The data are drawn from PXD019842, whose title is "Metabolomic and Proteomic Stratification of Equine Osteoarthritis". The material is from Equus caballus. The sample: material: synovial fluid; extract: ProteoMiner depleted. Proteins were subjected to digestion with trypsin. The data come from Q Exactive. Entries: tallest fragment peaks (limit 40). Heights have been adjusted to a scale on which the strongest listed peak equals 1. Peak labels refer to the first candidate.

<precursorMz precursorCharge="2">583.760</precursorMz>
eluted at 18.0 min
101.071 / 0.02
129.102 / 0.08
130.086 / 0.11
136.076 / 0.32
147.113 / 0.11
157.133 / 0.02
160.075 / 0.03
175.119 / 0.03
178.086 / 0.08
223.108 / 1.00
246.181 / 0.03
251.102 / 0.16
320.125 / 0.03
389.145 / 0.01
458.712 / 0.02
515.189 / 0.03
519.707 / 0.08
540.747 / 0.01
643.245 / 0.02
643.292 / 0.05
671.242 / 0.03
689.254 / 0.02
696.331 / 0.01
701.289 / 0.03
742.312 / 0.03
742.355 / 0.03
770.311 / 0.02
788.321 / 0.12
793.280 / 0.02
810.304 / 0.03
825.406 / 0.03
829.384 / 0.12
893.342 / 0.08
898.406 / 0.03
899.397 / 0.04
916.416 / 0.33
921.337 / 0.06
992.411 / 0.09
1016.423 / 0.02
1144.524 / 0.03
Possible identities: none found
Neutral mass: 1165.505 Da